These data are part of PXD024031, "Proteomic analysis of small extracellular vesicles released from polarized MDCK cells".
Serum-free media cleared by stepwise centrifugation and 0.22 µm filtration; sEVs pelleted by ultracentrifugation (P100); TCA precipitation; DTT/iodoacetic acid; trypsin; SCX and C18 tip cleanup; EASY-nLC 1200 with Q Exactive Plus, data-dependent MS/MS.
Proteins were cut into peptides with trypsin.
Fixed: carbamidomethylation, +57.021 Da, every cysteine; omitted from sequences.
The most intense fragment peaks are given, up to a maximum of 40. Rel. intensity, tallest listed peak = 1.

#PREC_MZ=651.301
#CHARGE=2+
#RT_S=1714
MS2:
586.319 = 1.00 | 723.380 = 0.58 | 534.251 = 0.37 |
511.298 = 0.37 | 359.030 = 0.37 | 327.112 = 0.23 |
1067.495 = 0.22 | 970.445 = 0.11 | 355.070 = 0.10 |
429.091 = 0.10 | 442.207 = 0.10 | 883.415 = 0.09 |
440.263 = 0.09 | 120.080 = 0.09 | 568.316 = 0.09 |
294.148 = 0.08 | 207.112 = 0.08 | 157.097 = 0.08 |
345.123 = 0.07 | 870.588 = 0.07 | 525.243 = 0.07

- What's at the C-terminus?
  Arginine, symbol R.

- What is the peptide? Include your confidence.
  FSPSCPDAPAPR
P(correct): 99%

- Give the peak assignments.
  440.263 is y4, 511.298 is y5 +A, 723.380 is y7 +PD, 883.415 is y8 +C, 442.207 is y8(2+), 970.445 is y9 +S, 1067.495 is y10 +P, 534.251 is y10(2+), 525.243 is y10-18(2+), 207.112 is a2, 327.112 is int PSC-18, 345.123 is int PSC, 120.080 is imm F

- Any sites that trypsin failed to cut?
  It has none.